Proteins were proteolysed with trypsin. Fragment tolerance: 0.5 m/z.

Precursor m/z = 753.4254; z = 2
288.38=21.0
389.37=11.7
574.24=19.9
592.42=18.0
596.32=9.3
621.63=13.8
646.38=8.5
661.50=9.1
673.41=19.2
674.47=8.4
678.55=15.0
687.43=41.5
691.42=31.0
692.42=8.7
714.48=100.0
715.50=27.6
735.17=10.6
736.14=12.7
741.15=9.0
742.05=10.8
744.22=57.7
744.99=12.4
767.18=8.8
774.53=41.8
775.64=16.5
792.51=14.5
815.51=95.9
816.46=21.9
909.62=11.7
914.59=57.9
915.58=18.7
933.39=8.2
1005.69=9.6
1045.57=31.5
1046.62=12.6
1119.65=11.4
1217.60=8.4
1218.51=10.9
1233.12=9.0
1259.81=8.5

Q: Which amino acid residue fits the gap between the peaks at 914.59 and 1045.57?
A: They sit 130.98 apart, and that matches methionine (M) (residue mass 131.04).

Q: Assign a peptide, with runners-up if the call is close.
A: VFTLMVTPEVTLR
Match probability: 0.99

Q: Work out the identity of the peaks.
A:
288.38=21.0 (y2)
389.37=11.7 (y3)
574.24=19.9 (?)
592.42=18.0 (b5)
596.32=9.3 (?)
621.63=13.8 (?)
646.38=8.5 (?)
661.50=9.1 (?)
673.41=19.2 (b6-H2O)
674.47=8.4 (b6-H2O isotope)
678.55=15.0 (?)
687.43=41.5 (?)
691.42=31.0 (b6)
692.42=8.7 (b6 isotope)
714.48=100.0 (y6)
715.50=27.6 (y6 isotope)
735.17=10.6 (?)
736.14=12.7 (?)
741.15=9.0 (?)
742.05=10.8 (?)
744.22=57.7 (precursor-H2O^2)
744.99=12.4 (?)
767.18=8.8 (?)
774.53=41.8 (b7-H2O)
775.64=16.5 (b7-H2O isotope)
792.51=14.5 (b7)
815.51=95.9 (y7)
816.46=21.9 (y7 isotope)
909.62=11.7 (?)
914.59=57.9 (y8)
915.58=18.7 (y8 isotope)
933.39=8.2 (?)
1005.69=9.6 (?)
1045.57=31.5 (y9)
1046.62=12.6 (y9 isotope)
1119.65=11.4 (?)
1217.60=8.4 (?)
1218.51=10.9 (?)
1233.12=9.0 (?)
1259.81=8.5 (y11)